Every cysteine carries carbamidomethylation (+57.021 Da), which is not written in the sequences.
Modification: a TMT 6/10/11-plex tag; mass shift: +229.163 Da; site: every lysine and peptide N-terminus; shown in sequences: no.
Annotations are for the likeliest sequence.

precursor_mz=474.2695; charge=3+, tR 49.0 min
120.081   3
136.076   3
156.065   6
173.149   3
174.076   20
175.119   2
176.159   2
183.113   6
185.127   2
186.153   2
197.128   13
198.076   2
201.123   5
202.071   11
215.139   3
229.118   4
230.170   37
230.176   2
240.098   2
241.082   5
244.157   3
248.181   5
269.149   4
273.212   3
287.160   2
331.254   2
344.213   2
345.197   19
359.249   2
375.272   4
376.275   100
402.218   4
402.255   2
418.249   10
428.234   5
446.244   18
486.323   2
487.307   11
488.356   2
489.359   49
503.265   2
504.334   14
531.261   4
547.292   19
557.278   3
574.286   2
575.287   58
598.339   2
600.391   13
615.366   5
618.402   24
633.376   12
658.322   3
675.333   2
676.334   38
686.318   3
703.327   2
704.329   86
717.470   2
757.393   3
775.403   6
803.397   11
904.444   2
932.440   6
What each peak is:
376.28 → y1
704.33 → b4
575.29 → b3
489.36 → y2
676.33 → a4
230.17 → whole tag
618.40 → y3
547.29 → a3
345.20 → b1
446.24 → b2
600.39 → y3-H2O
803.40 → b5
418.25 → a2
775.40 → a5
932.44 → b6
201.12 → int EV-CO
428.23 → b2-H2O
229.12 → int EV
557.28 → b3-H2O
686.32 → b4-H2O
359.25 → y1-NH3
717.47 → y4
904.44 → a6
Candidate peptides:
1) DTEEVELK (high, 99%)
Chemical formula: C56[13C]8H107N11[15N]2O22
Monoisotopic mass: 1419.7863 Da
Explained intensity: 74%
Bond coverage: 7 of 7
Source protein: Translocation protein SEC63 homolog (SEC63, Q9UGP8)
Species: Homo sapiens
Order not fixed by the main ion series: none

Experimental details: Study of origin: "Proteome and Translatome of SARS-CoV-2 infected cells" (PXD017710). This one is from Homo sapiens. Conditions of this sample: run type: fraction series; material: cells; fraction: 1. Peptides were generated by digestion with trypsin. Instrument: Q Exactive HF, HCD.